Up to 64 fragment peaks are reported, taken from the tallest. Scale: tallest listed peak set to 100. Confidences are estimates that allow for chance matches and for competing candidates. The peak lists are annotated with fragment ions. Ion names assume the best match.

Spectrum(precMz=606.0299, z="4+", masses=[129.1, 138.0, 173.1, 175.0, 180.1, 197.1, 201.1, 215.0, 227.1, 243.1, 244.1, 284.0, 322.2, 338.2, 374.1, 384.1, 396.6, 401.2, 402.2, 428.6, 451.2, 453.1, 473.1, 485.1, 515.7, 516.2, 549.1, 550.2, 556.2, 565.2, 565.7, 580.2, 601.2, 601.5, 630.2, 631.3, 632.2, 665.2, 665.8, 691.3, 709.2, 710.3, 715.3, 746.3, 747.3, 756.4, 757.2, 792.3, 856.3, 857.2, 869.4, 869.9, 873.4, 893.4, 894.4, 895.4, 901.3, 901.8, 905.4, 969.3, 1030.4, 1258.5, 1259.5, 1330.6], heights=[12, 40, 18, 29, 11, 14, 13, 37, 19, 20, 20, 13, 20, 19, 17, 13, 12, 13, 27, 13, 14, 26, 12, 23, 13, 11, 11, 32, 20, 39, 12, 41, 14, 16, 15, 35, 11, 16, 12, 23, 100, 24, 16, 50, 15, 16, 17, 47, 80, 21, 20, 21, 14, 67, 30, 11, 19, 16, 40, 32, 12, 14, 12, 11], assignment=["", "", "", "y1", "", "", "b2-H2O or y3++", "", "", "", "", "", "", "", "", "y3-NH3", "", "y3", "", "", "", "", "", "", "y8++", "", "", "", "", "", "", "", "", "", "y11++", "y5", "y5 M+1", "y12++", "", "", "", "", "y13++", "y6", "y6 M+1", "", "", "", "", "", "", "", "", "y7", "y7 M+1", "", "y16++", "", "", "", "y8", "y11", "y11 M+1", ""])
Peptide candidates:
1) AM[Oxidation]TYHPEM[Oxidation]VAGNGHFDTELIR	0.99
Modified residues: oxidation on M2 and oxidation on M8
Share of listed intensity explained: 26%
From protein: Asparaginase (Tery_4641, Q10VW2)
Location: 214-234
Residues whose order the peaks leave open: A1-H5, P6-M8, G11-G13, T17-E18

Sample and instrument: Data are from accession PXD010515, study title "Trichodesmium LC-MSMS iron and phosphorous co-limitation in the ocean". Biological source: Trichodesmium erythraeum IMS101. Conditions of this sample: strain: IMS101. The digestion used trypsin. The measurements were made on Orbitrap Fusion. MS2 resolution: low (0.5 m/z tolerance).